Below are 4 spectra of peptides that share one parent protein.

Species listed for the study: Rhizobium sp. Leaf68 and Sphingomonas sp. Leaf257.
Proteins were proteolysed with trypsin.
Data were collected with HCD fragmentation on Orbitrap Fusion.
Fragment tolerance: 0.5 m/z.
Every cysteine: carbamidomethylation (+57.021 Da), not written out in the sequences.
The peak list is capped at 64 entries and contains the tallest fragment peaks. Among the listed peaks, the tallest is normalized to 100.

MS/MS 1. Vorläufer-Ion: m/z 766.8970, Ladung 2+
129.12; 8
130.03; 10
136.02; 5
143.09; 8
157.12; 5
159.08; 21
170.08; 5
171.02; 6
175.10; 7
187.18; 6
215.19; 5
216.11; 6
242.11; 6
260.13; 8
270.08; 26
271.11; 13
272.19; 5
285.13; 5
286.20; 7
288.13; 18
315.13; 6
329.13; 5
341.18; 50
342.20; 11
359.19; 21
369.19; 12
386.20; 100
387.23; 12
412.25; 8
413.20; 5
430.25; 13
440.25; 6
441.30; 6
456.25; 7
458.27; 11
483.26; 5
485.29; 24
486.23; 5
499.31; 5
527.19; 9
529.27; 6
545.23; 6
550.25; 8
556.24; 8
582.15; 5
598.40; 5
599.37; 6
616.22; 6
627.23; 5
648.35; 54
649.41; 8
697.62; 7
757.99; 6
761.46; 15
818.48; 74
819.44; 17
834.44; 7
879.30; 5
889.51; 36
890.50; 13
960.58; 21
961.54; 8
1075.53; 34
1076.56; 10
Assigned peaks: y1 175.10 | y4 386.20 | y5 485.29 | y6 648.35 | y7 761.46 | y8 818.48 | y9 889.51 | y10 960.58 | y11 1075.53 | b2 288.13 | b3 359.19 | b4 458.27 | y1-H2O 157.12 | y2-NH3 215.19 | y4-NH3 369.19 | b2-H2O 270.08 | b3-H2O 341.18 | b4-H2O 440.25 | b5-NH3 556.24 | a2 260.13 | a4 430.25 | a5 545.23 | prec-H2O²⁺ 757.99 | Y immonium 136.02 | y4 iso1 387.23 | y5 iso1 486.23 | y6 iso1 649.41 | y8 iso1 819.44 | y9 iso1 890.50 | y10 iso1 961.54 | y11 iso1 1076.56
Sequence: WTAVDAAGIYVPGGR
Estimated probability: 99%

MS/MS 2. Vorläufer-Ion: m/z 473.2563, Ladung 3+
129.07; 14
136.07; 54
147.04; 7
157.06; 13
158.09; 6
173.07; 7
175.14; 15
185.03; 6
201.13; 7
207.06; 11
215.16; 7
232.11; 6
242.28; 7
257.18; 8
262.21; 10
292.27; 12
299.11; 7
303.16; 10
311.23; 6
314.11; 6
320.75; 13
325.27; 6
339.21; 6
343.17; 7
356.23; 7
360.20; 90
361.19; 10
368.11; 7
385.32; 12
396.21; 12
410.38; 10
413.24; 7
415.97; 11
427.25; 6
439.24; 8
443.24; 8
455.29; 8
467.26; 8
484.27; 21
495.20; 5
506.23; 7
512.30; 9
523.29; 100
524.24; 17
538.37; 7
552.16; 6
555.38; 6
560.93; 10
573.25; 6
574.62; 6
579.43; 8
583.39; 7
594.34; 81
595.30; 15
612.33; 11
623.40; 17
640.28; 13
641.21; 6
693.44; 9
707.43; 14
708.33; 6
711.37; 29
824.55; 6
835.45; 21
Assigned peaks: y1 175.14 | y2 232.11 | y3 303.16 | y4 360.20 | y5 523.29 | y5²⁺ 262.21 | y6 594.34 | y7 707.43 | y9 835.45 | b2 157.06 | b5 413.24 | b6 484.27 | b7 583.39 | b8 640.28 | b8²⁺ 320.75 | b9 711.37 | b9²⁺ 356.23 | b10 824.55 | y2-NH3 215.16 | y4-NH3 343.17 | y5-NH3 506.23 | b5-NH3 396.21 | b11-H2O²⁺ 439.24 | a2 129.07 | a4 257.18 | a7 555.38 | Y immonium 136.07 | y4 iso1 361.19 | y5 iso1 524.24 | y6 iso1 595.30 | b8 iso1 641.21 | y7 iso1 708.33
Sequence: VGGAQAVGALAYGAGR
Estimated probability: 99%

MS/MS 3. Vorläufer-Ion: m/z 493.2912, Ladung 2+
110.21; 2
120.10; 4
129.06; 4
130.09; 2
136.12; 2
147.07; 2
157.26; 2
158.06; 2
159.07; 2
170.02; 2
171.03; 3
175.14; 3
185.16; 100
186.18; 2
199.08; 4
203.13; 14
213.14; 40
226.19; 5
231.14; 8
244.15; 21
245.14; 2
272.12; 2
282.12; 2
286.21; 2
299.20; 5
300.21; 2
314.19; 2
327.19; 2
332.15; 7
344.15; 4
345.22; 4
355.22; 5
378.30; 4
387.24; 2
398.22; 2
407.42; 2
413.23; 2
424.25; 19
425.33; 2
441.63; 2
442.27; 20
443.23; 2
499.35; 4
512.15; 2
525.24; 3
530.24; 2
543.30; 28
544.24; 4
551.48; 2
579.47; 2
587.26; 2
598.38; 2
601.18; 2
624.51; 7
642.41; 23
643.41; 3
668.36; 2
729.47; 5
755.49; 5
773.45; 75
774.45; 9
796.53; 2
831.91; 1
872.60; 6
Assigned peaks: y1 147.07 | y2 244.15 | y3 345.22 | y4 442.27 | y5 543.30 | y5²⁺ 272.12 | y6 642.41 | y7 773.45 | y7²⁺ 387.24 | y8 872.60 | b2 213.14 | b3 344.15 | y1-H2O 129.06 | y2-H2O 226.19 | y4-H2O 424.25 | y5-H2O 525.24 | y7-H2O 755.49 | a2 185.16 | y6 iso1 643.41 | y7 iso1 774.45
Sequence: LVMVTPTPK
Estimated probability: 99%

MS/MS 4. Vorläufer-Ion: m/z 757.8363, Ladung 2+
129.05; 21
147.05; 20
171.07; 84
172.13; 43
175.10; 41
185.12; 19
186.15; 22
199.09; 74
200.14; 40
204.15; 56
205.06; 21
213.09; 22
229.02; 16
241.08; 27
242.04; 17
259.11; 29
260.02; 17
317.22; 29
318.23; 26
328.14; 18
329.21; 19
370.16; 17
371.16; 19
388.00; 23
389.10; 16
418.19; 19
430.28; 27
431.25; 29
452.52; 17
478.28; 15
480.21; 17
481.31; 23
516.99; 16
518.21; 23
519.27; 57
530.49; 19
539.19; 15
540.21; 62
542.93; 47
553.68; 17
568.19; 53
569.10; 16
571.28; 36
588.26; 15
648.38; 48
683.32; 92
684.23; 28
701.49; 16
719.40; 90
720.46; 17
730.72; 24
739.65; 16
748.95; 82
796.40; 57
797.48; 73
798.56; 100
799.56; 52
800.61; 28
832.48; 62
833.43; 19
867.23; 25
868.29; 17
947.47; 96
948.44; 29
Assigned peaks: y1 175.10 | y3 418.19 | y4 519.27 | y5 648.38 | y6 719.40 | y7 832.48 | y8 947.47 | y9²⁺ 542.93 | y10²⁺ 571.28 | b2 259.11 | b4 431.25 | b5 568.19 | b6 683.32 | b7 796.40 | b2-H2O 241.08 | prec-H2O²⁺ 748.95 | b5 iso1 569.10 | b6 iso1 684.23 | y6 iso1 720.46 | y7 iso1 833.43 | y8 iso1 948.44
Sequence: (-17.03)-QFDGHDLAETGWR
Estimated probability: 99%

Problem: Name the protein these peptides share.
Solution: Histidinol dehydrogenase (hisD, A0ABU5LTL7, Sphingomonas sanguinis).

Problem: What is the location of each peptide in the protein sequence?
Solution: QFDGHDLAETGWR (54-66), WTAVDAAGIYVPGGR (120-134), LVMVTPTPK (156-164), VGGAQAVGALAYGAGR (186-201).

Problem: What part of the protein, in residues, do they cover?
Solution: Residues covered: 53; residues in the protein: 431; coverage: 12%.